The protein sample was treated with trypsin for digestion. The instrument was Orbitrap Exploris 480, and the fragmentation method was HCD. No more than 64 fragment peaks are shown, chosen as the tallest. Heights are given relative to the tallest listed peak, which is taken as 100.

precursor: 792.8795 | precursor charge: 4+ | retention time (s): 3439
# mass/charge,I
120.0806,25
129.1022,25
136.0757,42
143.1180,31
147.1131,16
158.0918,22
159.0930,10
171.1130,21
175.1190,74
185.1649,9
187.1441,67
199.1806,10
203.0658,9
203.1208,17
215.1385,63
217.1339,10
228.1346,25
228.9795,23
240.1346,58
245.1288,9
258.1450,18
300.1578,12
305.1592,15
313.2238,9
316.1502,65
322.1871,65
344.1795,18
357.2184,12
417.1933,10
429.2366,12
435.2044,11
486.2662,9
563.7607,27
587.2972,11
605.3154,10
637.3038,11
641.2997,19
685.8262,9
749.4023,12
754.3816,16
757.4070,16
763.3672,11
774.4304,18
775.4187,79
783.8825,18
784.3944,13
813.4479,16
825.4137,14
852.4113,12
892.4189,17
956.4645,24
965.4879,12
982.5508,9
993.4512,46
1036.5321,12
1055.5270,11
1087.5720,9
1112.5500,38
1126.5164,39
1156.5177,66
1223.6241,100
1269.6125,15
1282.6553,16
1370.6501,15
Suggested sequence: GSLVYDVDGKEYIDM(+15.99)NAGIGVMALGHGNEK
Confidence: high, 90%
Alternatives: -
Mass error: -0.5 ppm; Bonds covered: 10 of 29; Order not shown by the fragments: G1-L3, Y5-A17, G18-I19, G25-E29
Peak labels: b3-H2O at 240.1346 | immonium Y at 136.0757 | y11 at 1112.5500 | y1-H2O at 129.1022 | y9 at 956.4645 | y6 at 641.2997 | b3 at 258.1450 | y1 at 147.1131 | y13 at 1282.6553 | y7 at 754.3816 | y8 at 825.4137 | b4 at 357.2184 | y10 at 1055.5270